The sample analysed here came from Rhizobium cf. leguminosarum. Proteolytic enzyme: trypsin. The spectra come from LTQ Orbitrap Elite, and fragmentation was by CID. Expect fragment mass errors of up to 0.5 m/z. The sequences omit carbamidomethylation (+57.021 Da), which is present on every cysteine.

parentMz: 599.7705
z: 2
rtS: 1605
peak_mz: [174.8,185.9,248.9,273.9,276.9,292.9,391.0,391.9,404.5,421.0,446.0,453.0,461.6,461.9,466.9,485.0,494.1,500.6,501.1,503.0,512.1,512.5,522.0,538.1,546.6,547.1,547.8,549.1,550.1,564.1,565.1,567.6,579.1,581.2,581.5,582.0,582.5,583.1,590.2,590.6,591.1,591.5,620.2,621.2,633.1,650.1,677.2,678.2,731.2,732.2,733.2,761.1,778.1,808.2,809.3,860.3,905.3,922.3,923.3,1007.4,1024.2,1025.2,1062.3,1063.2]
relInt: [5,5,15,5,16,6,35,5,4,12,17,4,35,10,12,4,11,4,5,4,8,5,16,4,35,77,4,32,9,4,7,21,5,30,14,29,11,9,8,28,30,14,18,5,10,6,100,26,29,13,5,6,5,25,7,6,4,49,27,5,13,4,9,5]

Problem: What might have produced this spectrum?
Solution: FENMGAQM(ox)VR
Confidence: 99%

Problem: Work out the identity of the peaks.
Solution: y6 at 677.2, y8 at 922.3, b3 at 391.0, y8++ at 461.6, y4 at 549.1, parent-H2O++ at 590.6, y8 iso1 at 923.3, y6 iso1 at 678.2, y7 at 808.2, y5 at 620.2, b4 at 522.0, b2 at 276.9, a2 at 248.9, b9 at 1024.2, y3 at 421.0, a4 at 494.1, b6-NH3 at 633.1, y4 iso1 at 550.1, y7 iso1 at 809.3, b6 at 650.1, b7-NH3 at 761.1, b3 iso1 at 391.9, b9-NH3 at 1007.4, b5 at 579.1, b7 at 778.1, y5 iso1 at 621.2, y2 at 273.9, y7++ at 404.5, y8-NH3 at 905.3, b9 iso1 at 1025.2

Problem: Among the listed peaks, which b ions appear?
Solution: b2, b3, b4, b5, b6, b7 and b9.

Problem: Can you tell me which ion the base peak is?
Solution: You are looking at y6 at m/z 677.2, which corresponds to the last 6 residues (GAQMVR), charge 1+.

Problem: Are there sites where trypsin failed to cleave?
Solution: None present.

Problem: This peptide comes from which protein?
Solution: Chaperonin GroEL 3 (groEL3, Q9L690, Rhizobium leguminosarum), residues 66 to 75 (not unique: other genes encoding it, 5).